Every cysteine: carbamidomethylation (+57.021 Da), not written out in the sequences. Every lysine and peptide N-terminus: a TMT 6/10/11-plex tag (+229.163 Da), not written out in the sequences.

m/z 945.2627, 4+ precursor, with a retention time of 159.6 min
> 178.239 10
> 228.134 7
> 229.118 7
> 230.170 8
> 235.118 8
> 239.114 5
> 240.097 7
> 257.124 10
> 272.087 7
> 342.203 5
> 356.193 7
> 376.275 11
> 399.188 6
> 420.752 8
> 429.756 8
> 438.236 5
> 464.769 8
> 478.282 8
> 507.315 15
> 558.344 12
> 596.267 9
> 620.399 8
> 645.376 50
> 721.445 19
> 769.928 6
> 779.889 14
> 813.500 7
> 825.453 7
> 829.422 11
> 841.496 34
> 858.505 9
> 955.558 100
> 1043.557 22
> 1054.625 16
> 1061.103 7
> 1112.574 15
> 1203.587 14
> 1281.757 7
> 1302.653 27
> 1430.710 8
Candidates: {"TNLSPVSDCVQQVVELLQEQNIVPHTIMK": "99%"}
Modifications: only the fixed ones | Theoretical neutral mass: 3777.0211 Da | Precursor error: +0.2 ppm | Share of listed intensity explained: 84% | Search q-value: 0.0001 | Organism: Felis catus | Precursor neutral mass: 3777.022 Da
What each peak is: [(228.134, "int. NL"), (229.118, "int. VE"), (230.170, "cleaved tag"), (235.118, "int. PH"), (239.114, "int. HT"), (257.124, "int. QQ"), (342.203, "int. VEL"), (356.193, "int. VQQ"), (376.275, "y1"), (399.188, "int. PVSD"), (420.752, "y5-H2O++"), (429.756, "y5++"), (478.282, "y6++"), (507.315, "y2"), (558.344, "b3"), (620.399, "y3"), (645.376, "b4"), (721.445, "y4"), (769.928, "y11++"), (813.500, "a6"), (825.453, "y12-NH3++"), (841.496, "b6"), (858.505, "y5"), (955.558, "y6"), (1043.557, "b8"), (1054.625, "y7"), (1061.103, "y16++"), (1203.587, "b9"), (1281.757, "y9"), (1302.653, "b10"), (1430.710, "b11")]

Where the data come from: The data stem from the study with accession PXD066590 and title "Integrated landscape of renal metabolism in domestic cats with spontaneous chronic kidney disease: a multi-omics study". The sample was prepared from Felis catus. Sample conditions: material: kidney medulla. The enzyme used for digestion was trypsin. What were the spectra measured on? Orbitrap Fusion Lumos.